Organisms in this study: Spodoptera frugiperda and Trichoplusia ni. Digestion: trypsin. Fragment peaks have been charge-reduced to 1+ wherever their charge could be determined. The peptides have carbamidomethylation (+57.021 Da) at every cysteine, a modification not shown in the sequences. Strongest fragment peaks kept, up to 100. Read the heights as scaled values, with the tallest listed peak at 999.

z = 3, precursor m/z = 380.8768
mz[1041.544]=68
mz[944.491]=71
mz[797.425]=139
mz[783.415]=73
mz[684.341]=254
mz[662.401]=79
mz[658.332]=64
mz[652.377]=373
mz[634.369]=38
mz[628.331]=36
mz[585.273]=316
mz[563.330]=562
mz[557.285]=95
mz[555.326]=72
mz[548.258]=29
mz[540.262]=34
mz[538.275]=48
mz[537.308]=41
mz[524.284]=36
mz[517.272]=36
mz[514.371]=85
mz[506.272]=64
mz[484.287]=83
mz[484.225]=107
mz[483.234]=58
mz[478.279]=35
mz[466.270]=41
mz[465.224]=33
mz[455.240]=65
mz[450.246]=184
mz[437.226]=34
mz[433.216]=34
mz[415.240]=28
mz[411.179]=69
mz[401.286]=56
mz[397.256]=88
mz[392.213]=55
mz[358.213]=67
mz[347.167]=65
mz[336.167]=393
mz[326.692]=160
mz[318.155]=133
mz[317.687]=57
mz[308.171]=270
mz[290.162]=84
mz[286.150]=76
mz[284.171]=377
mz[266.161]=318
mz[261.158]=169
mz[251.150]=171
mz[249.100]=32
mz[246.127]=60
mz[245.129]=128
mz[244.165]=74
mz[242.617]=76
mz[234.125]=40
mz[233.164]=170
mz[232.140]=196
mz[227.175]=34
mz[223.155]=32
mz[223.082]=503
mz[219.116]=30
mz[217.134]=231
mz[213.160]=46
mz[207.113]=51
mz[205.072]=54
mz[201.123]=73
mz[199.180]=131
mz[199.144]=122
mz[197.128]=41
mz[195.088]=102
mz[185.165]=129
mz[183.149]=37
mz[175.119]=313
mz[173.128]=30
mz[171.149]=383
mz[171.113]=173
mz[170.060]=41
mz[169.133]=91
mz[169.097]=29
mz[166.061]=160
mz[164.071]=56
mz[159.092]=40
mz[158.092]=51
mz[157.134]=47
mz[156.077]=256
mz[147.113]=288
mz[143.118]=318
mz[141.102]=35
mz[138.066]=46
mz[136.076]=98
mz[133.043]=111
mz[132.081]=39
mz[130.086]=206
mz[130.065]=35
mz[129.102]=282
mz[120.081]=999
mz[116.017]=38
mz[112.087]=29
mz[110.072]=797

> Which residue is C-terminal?
That is arginine (R).

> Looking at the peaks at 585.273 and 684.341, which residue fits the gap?
The gap equals 99.068 and corresponds to valine (V), which has a residue mass of 99.068.

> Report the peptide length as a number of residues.
Peptide length = 10 residues.

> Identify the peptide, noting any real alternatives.
VPFLVTHDGR, high, 99%

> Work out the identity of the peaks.
120.081 is imm F; 110.072 is imm H; 585.273 is y5; 175.119 is y1; 684.341 is y6; 232.140 is y2; 797.425 is y7; 484.225 is y4; 169.133 is a2; 242.617 is y4^2; 944.491 is y8; 1041.544 is y9; 358.213 is PFL internal; 347.167 is y3; 455.240 is b8^2; 158.092 is y1-NH3; 197.128 is b2; 112.087 is imm R-NH3

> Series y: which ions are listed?
y1, y2, y3, y4, y5, y6, y7, y8 and y9.